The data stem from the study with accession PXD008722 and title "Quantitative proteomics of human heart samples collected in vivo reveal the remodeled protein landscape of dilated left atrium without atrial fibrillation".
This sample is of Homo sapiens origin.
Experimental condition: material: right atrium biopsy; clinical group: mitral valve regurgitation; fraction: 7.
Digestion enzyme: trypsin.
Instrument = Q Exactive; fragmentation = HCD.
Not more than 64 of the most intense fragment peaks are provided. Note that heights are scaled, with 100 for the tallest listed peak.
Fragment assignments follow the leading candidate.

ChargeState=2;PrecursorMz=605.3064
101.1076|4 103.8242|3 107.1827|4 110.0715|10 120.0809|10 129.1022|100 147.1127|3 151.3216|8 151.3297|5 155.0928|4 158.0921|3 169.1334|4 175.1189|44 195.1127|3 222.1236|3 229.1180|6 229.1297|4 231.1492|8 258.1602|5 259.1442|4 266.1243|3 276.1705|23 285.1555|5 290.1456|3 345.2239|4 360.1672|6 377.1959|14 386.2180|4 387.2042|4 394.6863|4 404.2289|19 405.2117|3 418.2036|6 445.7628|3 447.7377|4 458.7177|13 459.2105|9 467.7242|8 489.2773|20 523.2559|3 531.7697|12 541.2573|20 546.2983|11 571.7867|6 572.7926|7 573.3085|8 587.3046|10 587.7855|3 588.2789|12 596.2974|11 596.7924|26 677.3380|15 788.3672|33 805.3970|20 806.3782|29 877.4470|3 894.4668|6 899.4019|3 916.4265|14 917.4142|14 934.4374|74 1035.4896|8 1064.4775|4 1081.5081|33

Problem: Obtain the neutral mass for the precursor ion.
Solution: 1208.598 Da; that is (m/z − 1.00728) times 2.

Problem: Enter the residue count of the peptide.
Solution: It contains 9 residues.

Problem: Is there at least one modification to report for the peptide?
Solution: No modifications to list.

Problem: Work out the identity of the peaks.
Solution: 175.1189 y1; 290.1456 y2; 418.2036 y3; 546.2983 y4; 677.3380 y5; 805.3970 y6; 934.4374 y7; 467.7242 y7++; 1081.5081 y8; 541.2573 y8++; 276.1705 b2; 405.2117 b3; 1035.4896 b8; 158.0921 y1-NH3; 788.3672 y6-NH3; 394.6863 y6-NH3++; 916.4265 y7-H2O; 917.4142 y7-NH3; 458.7177 y7-H2O++; 459.2105 y7-NH3++; 1064.4775 y8-NH3; 258.1602 b2-H2O; 259.1442 b2-NH3; 387.2042 b3-H2O; 101.1076 a1; 596.2974 precursor-H2O++; 596.7924 precursor-NH3++; 120.0809 imm F

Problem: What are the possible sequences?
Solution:
1. KFEQMKQDR | very high